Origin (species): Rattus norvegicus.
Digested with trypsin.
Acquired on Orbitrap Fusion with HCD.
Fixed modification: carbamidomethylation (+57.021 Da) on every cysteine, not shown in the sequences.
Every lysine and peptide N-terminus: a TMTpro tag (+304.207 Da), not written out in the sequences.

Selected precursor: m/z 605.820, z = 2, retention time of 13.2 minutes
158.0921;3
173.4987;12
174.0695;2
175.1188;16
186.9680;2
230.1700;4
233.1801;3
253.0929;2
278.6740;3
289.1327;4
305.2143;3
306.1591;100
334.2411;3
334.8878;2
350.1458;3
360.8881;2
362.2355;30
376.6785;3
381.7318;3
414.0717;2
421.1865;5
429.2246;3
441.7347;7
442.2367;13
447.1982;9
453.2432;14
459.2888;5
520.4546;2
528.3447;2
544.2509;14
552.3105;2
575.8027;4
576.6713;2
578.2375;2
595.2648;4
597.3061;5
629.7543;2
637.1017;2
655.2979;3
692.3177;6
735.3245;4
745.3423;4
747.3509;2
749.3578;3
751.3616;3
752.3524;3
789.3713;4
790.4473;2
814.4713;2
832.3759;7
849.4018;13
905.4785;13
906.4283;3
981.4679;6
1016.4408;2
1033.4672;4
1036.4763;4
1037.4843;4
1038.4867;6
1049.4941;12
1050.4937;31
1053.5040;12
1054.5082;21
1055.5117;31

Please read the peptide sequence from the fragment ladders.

Since the precursor at m/z 605.820 has charge 2+, its neutral mass is 1209.625 Da.

y-ion ladder, read starting at the C-terminus, from H2O plus a proton (19.018):
y1 175.1188: +156.1010 = R
y2 306.1591: +131.0403 = M
y3 421.1865: +115.0274 = D
y5 655.2979: +234.1114 = possibly A + Y, or F + S, or H + P
y6 752.3524: +97.0545 = P
y7 849.4018: +97.0494 = P
MH+ minus the last y ion: 361.23 = G with the terminal +304.21

b series, reading in from the N-terminus, initial value a proton (1.007):
b1 362.2355: +361.2282 = G with the terminal +304.21
b2 459.2888: +97.0533 = P
b(n) 790.4473: +331.1585 = unidentified residues
b(n) 905.4785: +115.0312 = D
Delta (MH+ - H2O - last b): 287.14 = possibly M + R, or T + W

Partial sequence: GPP{234.1114}DMR.

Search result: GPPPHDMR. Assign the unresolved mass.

PH weighs 234.112, for the gap of 234.1114.
The peptide's calculated mass is 1209.625 Da.

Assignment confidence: secure, 98%
Peak identities: y_1-NH3 at 158.0921; y_1 at 175.1188; internal HD at 253.0929; y_2-NH3 at 289.1327; intact tag at 305.2143; y_2 at 306.1591; a_1 at 334.2411; internal PHD at 350.1458; b_1 at 362.2355; y_6^2 at 376.6785; y_3 at 421.1865; internal PPPH at 429.2246; internal PPHD at 447.1982; b_6^2 at 453.2432; b_2 at 459.2888; a_3 at 528.3447; internal PPPHD at 544.2509; internal PPHDM at 578.2375; p-NH3^2 at 597.3061; y_5 at 655.2979; y_6-NH3 at 735.3245; y_6 at 752.3524; b_5 at 790.4473; y_7-NH3 at 832.3759; y_7 at 849.4018; b_6 at 905.4785